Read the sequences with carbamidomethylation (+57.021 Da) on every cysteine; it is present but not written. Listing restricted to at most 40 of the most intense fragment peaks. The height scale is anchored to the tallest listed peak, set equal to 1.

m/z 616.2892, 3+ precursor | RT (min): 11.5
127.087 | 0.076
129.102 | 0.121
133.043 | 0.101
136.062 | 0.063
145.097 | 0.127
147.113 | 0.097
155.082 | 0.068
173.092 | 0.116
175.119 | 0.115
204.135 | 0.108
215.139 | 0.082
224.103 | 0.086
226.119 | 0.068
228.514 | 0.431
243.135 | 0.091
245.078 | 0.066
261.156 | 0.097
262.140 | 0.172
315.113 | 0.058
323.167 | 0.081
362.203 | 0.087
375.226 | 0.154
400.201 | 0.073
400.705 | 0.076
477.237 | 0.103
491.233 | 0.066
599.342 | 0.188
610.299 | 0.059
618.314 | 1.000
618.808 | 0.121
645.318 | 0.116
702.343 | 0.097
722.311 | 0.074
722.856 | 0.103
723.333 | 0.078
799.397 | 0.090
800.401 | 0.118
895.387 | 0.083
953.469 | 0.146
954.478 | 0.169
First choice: unidentified
Precursor neutral mass: 1845.846 Da

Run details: Material from Homo sapiens was analysed. The study asks which proteome changes make Peroxiredoxin 6 (PRDX6) knockdown A549 lung cancer cells more sensitive to ionizing-radiation-induced cell death. Cells were given PRDX6 knockdown, 4 Gy ionizing radiation, or both, and profiled by global proteomics. Sample details: strain: A549; material: cells. The proteins were cleaved with trypsin. Setup: Orbitrap Exploris 480, HCD.